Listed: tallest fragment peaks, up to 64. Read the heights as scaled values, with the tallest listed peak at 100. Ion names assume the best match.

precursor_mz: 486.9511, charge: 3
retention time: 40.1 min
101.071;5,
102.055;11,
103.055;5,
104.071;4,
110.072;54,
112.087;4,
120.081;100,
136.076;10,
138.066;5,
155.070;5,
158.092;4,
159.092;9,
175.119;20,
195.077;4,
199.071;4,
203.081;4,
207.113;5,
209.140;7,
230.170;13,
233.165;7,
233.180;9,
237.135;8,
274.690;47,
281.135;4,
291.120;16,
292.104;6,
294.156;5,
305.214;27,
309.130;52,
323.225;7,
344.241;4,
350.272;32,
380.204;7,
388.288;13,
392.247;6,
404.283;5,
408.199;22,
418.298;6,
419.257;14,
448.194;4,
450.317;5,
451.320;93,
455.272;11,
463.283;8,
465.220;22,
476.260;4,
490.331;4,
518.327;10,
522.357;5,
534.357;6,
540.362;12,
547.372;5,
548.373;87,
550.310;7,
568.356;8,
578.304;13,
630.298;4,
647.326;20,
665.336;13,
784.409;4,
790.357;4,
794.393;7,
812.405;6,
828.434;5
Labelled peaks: 451.32: y1 +K[+304.2071], 548.37: y2 +P, 274.69: y2(2+), 309.13: b3 +NGH, 155.07: b3(2+), 408.20: b4 +V, 465.22: b5 +G, 578.30: b6 +I, 665.34: b7 +S, 812.41: b8 +F, 291.12: b3-H2O, 292.10: b3-NH3, 448.19: b5-NH3, 647.33: b7-H2O, 794.39: b8-H2O, 281.14: a3, 380.20: a4, 550.31: a6, 784.41: a8, 209.14: internal HV-CO, 237.14: internal HV, 294.16: internal GHV, 110.07: imm H, 120.08: imm F, 305.21: cleaved tag
Possible peptides:
- NGHVGISFVPK[+304.2071] | 99%
Elemental formula: C61[13C]7H108N16[15N]2O17
Backbone bonds with an ion: 8 of 10
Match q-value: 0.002
Protein: Filamin-A (FLNA, P21333)
Location: 2004-2014
Protein's organism: Homo sapiens
Observed mass: 1457.831 Da
Residues whose order the peaks leave open: N1-H3

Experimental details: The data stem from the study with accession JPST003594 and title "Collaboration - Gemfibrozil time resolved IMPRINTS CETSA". Species: Homo sapiens. Sample details: strain: PC3; fraction: 12. Proteins were cut into peptides with trypsin. Fragmentation by HCD; spectra measured on Q Exactive.